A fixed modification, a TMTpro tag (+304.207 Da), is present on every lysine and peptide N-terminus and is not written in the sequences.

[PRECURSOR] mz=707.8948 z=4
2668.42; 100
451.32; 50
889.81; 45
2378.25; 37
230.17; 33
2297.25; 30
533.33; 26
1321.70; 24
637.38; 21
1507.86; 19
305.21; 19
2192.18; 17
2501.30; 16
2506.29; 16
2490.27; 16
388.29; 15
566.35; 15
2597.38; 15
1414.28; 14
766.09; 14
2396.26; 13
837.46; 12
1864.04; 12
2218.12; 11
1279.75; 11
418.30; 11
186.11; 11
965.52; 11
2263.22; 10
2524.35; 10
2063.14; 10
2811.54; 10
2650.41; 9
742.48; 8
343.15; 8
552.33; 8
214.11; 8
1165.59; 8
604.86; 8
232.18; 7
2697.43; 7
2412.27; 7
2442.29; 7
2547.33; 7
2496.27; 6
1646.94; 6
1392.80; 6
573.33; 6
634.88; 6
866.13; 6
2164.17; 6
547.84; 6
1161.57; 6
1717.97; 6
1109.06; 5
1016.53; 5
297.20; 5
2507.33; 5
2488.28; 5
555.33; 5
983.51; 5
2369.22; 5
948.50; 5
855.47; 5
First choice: LDKENAIDRAEQAEADK [50%]; alternatively LDKENALDRAEQAEADK [50%]
Mass alone cannot separate the I and L versions.
Observed mass: 2827.550 Da
Interpreted peaks, taking the likeliest candidate: y1 +K at 451.32; y2 +D at 566.35; y3 +A at 637.38; y5 +AE at 837.46; y6 +Q at 965.52; y8 +AE at 1165.59; y9 +R at 1321.70; y15+++ at 766.09; b1 +L at 418.30; b2 +D at 533.33; b4++ +KE at 547.84; b5++ +N at 604.86; b6 +A at 1279.75; b8 +ID at 1507.86; b9+++ +R at 555.33; b11 +AE at 1864.04; b13 +QA at 2063.14; b14 +E at 2192.18; b15 +A at 2263.22; b16 +D at 2378.25; y6-NH3 at 948.50; b9-NH3 at 1646.94; b10-NH3 at 1717.97; intact tag at 305.21

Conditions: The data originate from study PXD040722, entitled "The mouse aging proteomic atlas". Taxonomy: Mus musculus. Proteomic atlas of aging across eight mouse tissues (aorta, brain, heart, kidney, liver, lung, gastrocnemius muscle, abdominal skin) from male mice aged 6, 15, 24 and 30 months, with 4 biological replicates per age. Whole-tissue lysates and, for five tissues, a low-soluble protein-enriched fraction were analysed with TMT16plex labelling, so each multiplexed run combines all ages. Experimental condition: strain: C57BL/6J; genotype: wild type; mixed in run: ages 6, 15, 24 and 30 months. Proteolytic enzyme: trypsin. Run on Orbitrap Fusion Lumos.